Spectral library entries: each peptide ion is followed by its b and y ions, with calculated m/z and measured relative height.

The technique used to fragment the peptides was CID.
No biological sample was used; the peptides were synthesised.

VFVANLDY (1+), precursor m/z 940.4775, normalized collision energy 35
297.108|1 (y2), 346.213|5 (b3), 410.192|2 (y3), 417.250|5 (b4), 524.235|10 (y4), 531.293|18 (b5), 595.272|17 (y5), 644.377|74 (b6),
694.341|24 (y6), 759.404|100 (b7), 841.409|1 (y7)

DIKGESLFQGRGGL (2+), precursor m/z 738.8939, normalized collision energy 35
357.213|2 (b3), 402.246|4 (y4), 414.235|4 (b4), 424.243|1 (y8^2), 459.267|25 (y5), 543.277|12 (b5), 587.326|18 (y6), 616.325|25 (b11^2),
624.838|99 (y12^2), 630.309|4 (b6), 644.836|4 (b12^2), 673.347|9 (b13^2), 681.380|88 (y13^2), 734.394|7 (y7), 847.478|18 (y8), 890.462|6 (b8),
934.510|47 (y9), 1018.520|8 (b9), 1063.553|16 (y10), 1075.542|2 (b10), 1120.575|100 (y11), 1248.670|6 (y12)

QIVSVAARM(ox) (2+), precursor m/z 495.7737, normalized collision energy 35
242.150|12 (b2), 322.154|6 (y2), 341.218|6 (b3), 375.202|12 (y7^2), 393.191|41 (y3), 428.250|6 (b4), 431.744|12 (y8^2), 464.229|100 (y4),
563.297|12 (y5), 598.356|12 (b6), 650.329|24 (y6), 669.393|12 (b7), 749.397|24 (y7)

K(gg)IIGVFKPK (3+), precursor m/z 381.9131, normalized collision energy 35
147.113|6 (y1), 186.634|5 (y3^2), 235.160|10 (b3^2), 244.166|18 (y2), 260.168|29 (y4^2), 263.671|2 (b4^2), 309.702|15 (y5^2), 313.205|6 (b5^2),
338.213|100 (y6^2), 356.229|83 (b2), 372.261|19 (y3), 386.739|3 (b6^2), 394.755|57 (y7^2), 450.787|14 (b7^2), 469.313|22 (b3), 499.313|4 (b8^2),
519.329|75 (y4), 526.335|46 (b4), 618.397|9 (y5), 625.403|21 (b5), 675.419|64 (y6), 772.472|4 (b6), 788.503|6 (y7), 901.587|4 (y8)

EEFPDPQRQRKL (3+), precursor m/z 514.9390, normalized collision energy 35
259.092|3 (b2), 406.161|1 (b3), 463.288|75 (y7^2), 503.214|8 (b4), 520.802|8 (y8^2), 569.328|100 (y9^2), 618.241|3 (b5), 642.862|17 (y10^2),
706.357|4 (b11^2)